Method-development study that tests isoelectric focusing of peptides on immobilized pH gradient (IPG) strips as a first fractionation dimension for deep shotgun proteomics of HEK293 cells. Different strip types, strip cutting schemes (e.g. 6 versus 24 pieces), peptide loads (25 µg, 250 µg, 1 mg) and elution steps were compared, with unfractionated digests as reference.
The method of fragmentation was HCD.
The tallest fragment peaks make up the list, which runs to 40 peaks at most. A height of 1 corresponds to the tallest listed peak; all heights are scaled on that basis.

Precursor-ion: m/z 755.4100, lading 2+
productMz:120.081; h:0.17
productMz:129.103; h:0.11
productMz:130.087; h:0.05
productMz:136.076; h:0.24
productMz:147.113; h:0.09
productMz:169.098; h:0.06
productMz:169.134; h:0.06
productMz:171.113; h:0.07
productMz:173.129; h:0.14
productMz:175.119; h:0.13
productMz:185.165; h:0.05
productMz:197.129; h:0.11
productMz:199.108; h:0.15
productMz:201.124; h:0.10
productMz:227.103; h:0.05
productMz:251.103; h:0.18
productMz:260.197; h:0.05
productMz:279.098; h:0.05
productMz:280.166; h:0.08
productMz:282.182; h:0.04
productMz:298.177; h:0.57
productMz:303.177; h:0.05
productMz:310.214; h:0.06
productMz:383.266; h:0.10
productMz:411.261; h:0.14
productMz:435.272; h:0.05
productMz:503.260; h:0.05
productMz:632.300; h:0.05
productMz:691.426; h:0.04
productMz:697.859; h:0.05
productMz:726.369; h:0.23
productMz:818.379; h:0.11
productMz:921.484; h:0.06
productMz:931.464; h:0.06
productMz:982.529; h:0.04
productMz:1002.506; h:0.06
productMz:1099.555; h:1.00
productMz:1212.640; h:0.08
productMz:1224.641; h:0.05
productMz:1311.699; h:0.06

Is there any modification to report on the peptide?
No reportable modification.

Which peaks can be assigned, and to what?
169.098 int PA; 169.134 int PV-CO; 171.113 a2; 175.119 y1; 197.129 int PV; 199.108 b2; 280.166 b3-H2O; 282.182 int IPA; 298.177 b3; 303.177 y3; 310.214 int PVI; 383.266 a4; 411.261 b4; 503.260 y5; 632.300 y6; 818.379 y7; 931.464 y8; 1002.506 y9; 1099.555 y10; 1212.640 y11; 1311.699 y12

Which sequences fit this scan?
#1 TPVIPALWEAEAGR (90%)

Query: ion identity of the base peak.
It is y10 at m/z 1099.555: the last 10 residues (PALWEAEAGR), charge 1+.